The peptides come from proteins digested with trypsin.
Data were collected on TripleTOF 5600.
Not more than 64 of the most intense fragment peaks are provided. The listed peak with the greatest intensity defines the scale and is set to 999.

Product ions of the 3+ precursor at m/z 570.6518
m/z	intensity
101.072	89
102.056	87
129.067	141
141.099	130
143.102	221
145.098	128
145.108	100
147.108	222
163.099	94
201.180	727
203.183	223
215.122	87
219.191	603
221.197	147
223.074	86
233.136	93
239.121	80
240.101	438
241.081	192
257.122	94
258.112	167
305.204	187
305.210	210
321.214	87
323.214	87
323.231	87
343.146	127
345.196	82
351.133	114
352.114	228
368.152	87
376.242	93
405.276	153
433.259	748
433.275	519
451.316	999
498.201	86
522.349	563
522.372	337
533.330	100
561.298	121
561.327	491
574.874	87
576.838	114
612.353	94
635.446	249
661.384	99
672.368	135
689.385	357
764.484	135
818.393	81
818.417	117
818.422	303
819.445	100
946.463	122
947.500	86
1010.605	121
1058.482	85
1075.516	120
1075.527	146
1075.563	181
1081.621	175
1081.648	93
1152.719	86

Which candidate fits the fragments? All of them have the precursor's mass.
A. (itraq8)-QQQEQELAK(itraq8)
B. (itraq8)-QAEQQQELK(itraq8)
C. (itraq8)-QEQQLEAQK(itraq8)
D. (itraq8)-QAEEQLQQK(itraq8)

A

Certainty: 99%
Fragment annotation: y1 = 451.316, y2 = 522.349, b1 = 433.275, b2 = 561.327, b3 = 689.385, b4 = 818.422, y3 = 635.446, whole tag = 305.210, a1 = 405.276, b6 = 1075.527, b3-NH3 = 672.368, y4 = 764.484, a2 = 533.330, a3 = 661.384, immonium Q = 101.072, immonium E = 102.056